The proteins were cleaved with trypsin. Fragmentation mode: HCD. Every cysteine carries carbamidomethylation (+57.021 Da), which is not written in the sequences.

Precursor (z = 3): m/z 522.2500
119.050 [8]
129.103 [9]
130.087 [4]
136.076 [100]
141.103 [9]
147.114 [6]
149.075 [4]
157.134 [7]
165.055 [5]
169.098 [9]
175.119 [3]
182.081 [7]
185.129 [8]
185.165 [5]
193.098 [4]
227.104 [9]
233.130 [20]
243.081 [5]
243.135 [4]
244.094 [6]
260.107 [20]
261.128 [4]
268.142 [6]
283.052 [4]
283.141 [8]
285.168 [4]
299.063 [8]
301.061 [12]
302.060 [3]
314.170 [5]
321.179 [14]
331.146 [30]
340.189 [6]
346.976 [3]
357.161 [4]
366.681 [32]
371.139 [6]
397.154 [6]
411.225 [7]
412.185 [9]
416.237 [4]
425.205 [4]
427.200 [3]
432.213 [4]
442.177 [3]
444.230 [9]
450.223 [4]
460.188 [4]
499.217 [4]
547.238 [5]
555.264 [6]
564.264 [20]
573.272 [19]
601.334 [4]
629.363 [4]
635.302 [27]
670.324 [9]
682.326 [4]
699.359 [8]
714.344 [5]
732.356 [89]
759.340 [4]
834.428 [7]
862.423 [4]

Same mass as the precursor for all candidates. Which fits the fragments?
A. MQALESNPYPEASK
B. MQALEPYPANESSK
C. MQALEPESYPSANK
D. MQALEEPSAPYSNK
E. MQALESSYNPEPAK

Select B (MQALEPYPANESSK).

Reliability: firm, 99%
Ion assignments: y1-18 (129.10), y1-17 (130.09), imm(Y) (136.08), int(PA-28) (141.10), y1 (147.11), int(AL-28) (157.13), int(PA) (169.10), int(AL) (185.13), int(EP) (227.10), b2-17 (243.08), int(LE) (243.14), int(NE) (244.09), b2 (260.11), int(PAN) (283.14), int(ALE) (314.17), y3 (321.18), b3 (331.15), int(LEP) (340.19), y7^2+ (366.68), int(ALEP) (411.23), int(PANE) (412.19), a4 (416.24), b4-17 (427.20), y4-18 (432.21), b4 (444.23), y4 (450.22), int(PANES) (499.22), y5-17 (547.24), b5-18 (555.26), y5 (564.26), b5 (573.27), y6 (635.30), b6 (670.32), y7-18 (714.34), y7 (732.36)